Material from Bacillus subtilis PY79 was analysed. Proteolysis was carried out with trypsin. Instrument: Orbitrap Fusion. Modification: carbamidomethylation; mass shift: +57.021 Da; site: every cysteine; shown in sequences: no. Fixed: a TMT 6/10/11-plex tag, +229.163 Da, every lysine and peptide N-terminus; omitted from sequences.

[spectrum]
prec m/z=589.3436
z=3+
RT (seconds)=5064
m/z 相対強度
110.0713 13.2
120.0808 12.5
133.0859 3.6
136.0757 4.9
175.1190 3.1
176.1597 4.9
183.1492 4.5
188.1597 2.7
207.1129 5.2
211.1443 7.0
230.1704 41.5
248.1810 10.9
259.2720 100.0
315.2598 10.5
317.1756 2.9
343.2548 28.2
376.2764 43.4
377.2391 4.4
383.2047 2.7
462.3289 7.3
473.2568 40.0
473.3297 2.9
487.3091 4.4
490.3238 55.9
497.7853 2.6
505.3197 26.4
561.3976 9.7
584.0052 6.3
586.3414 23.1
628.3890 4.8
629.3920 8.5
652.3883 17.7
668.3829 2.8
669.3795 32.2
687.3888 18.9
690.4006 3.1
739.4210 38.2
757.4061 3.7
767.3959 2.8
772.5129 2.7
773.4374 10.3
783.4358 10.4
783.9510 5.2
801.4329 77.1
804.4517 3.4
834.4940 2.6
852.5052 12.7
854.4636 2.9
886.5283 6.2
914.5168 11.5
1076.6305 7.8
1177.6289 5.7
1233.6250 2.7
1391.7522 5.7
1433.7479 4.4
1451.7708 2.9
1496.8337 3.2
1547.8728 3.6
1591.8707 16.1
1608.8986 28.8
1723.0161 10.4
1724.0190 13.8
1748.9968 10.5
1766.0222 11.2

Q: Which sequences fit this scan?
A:
#1 GADITNILSFEK, 0.99

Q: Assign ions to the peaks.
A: 120.0808 -> immonium F; 230.1704 -> tag ion; 376.2764 -> y1; 473.2568 -> b3; 487.3091 -> y2-H2O; 505.3197 -> y2; 586.3414 -> b4; 652.3883 -> y3; 669.3795 -> b5-H2O; 687.3888 -> b5; 739.4210 -> y4; 773.4374 -> a6; 801.4329 -> b6; 834.4940 -> y5-H2O; 852.5052 -> y5; 914.5168 -> b7; 1766.0222 -> precursor

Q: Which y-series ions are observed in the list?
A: y1, y2, y3, y4 and y5.

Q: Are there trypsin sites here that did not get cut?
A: No missed sites.